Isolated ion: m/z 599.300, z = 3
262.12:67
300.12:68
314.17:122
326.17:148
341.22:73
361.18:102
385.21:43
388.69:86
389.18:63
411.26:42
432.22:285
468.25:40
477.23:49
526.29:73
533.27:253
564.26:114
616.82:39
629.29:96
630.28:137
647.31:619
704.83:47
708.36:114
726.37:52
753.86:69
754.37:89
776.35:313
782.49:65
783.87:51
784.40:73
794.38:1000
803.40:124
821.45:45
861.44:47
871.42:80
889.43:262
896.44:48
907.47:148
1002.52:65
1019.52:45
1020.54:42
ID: LEAYSPDLIFNTAEGR - 99%
Chemical formula: C80H122N20O27 | Calculated mass: 1794.8788 Da | Cleavages seen: 10 of 15 | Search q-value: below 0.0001 | Protein match: D-alanine-D-alanine ligase family protein (MXAN_4097, Q1D4Z8) | Residues: 56-71 | Taxon: Myxococcus xanthus | Measured neutral mass: 1794.878 Da | Order not shown by the fragments: L1-A3, P6-D7, E14-R16
Peaks accounted for: 361.18 = y3+, 432.22 = y4+, 533.27 = y5+, 647.31 = y6+, 794.38 = y7+, 907.47 = y8+, 1020.54 = y9+, 616.82 = y11++, 314.17 = b3+, 477.23 = b4+, 564.26 = b5+, 776.35 = b7+, 889.43 = b8+, 1002.52 = b9+, 630.28 = y6-NH3+, 388.69 = y7-H2O++, 389.18 = y7-NH3++, 871.42 = b8-H2O+, 861.44 = a8+, 262.12 = internal FN, 300.12 = internal SPD, 326.17 = internal PDL

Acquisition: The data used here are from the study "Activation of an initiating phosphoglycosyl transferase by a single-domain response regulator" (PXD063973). The sample comes from Myxococcus xanthus DK 1622. The proteins were cleaved with trypsin. The mass spectrometer used was Orbitrap Exploris 480, with HCD as the fragmentation method.